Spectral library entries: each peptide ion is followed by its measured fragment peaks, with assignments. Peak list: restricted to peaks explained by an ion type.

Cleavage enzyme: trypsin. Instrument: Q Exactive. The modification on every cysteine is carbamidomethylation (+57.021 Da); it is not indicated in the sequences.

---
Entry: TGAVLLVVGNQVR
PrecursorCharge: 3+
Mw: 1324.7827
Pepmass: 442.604
mass_to_charge: [101.0710, 159.0765, 175.1193, 228.1343, 230.1140, 300.1299, 301.1865, 329.1828, 424.2556, 516.2898, 537.3381, 555.3501, 556.2834, 573.3120, 672.3806, 771.4431]
rel_int: [8.7, 19.9, 64.8, 11.3, 39.7, 11.0, 12.0, 25.6, 14.3, 11.7, 10.6, 6.2, 8.0, 100.0, 67.7, 9.6]
ann: ["immonium Q", "b2", "y1", "internal QV", "b3", "internal GNQ", "a4", "b4", "b5-H2O", "y4", "b6-H2O", "b6", "y5-NH3", "y5", "y6", "y7"]
Assignment confidence: high

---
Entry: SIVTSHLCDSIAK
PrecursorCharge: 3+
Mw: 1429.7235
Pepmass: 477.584
mass_to_charge: [110.0721, 130.0866, 147.1130, 173.1289, 183.1135, 197.1039, 200.1402, 201.1243, 218.1505, 223.1565, 225.0988, 251.1505, 308.1364, 326.1470, 338.1825, 363.0976, 418.2678, 425.2158, 693.3261, 806.4095, 943.4713, 1030.4983, 1131.5540]
rel_int: [15.8, 10.4, 13.5, 100.0, 2.7, 3.0, 2.6, 14.2, 14.8, 1.8, 7.9, 2.7, 1.9, 4.2, 3.0, 2.3, 3.7, 3.9, 7.5, 9.5, 12.5, 8.1, 6.1]
ann: ["immonium H", "y1-NH3", "y1", "a2", "b2-H2O", "internal SH-CO", "y2-H2O", "b2", "y2", "internal HL-CO", "internal SH", "internal HL", "internal TSH-H2O", "internal TSH", "internal SHL", "internal CDS", "y4", "internal VTSH", "y6", "y7", "y8", "y9", "y10"]
Assignment confidence: high

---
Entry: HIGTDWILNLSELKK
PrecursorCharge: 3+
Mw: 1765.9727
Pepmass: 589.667
mass_to_charge: [102.0561, 110.0720, 129.1029, 130.0870, 147.1137, 159.0921, 200.1401, 223.1546, 228.1347, 251.1490, 275.2082, 330.1678, 524.2472, 604.3656, 682.3303, 690.3478, 692.3157, 710.3267, 717.4534, 823.4137, 831.4949, 944.5753]
rel_int: [10.1, 44.9, 80.7, 15.8, 16.8, 73.7, 32.2, 33.4, 29.4, 30.9, 16.3, 14.7, 37.5, 23.0, 29.4, 12.2, 11.8, 100.0, 11.3, 28.3, 26.0, 21.3]
ann: ["immonium E", "immonium H", "y1-H2O", "y1-NH3", "y1", "immonium W", "internal LN-CO", "a2", "internal LN", "b2", "y2", "internal LSE", "b5", "y5", "a6", "b12^2", "b6-H2O", "b6", "y6", "b7", "y7", "y8"]
Assignment confidence: high

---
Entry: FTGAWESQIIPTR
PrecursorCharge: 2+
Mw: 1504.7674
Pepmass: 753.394
mass_to_charge: [120.0783, 159.0919, 175.1197, 221.1295, 231.1136, 288.1340, 356.1940, 373.2200, 599.3846, 814.4652, 943.5240, 1129.5936, 1257.6453]
rel_int: [81.6, 44.4, 39.6, 21.4, 13.8, 53.7, 15.6, 100.0, 19.2, 75.7, 43.0, 57.1, 21.0]
ann: ["immonium F", "immonium W", "y1", "a2", "b2-H2O", "b3-H2O", "y3-NH3", "y3", "y5", "y7", "y8", "y9", "y11"]
Assignment confidence: high

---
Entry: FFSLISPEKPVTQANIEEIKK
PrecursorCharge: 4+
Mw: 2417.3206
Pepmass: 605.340
mass_to_charge: [101.0706, 120.0816, 129.1026, 130.0868, 147.1135, 157.0980, 173.1290, 185.0927, 199.1077, 201.1240, 227.1033, 267.1499, 275.2089, 295.1450, 314.1370, 314.2094, 355.1993, 364.1664, 382.1781, 388.2931, 646.3726, 759.4572, 873.5040, 944.5347, 1173.6439, 1369.7773, 1497.8678, 1723.9626]
rel_int: [3.0, 100.0, 34.0, 3.9, 4.7, 2.7, 22.1, 3.6, 5.4, 13.7, 8.8, 20.4, 5.3, 4.1, 4.3, 3.0, 7.8, 4.2, 2.8, 2.3, 6.9, 4.1, 3.4, 2.6, 3.3, 15.2, 2.2, 2.5]
ann: ["immonium Q", "immonium F", "y1-H2O", "y1-NH3", "y1", "internal SP-CO", "internal SL-CO", "internal SP", "internal PE-CO", "internal SL", "internal PE", "a2", "y2", "b2", "internal SPE", "internal SLI", "internal PEK", "b3-H2O", "b3", "y3", "y5", "y6", "y7", "y8", "y10", "y12", "y13", "y15"]
Assignment confidence: high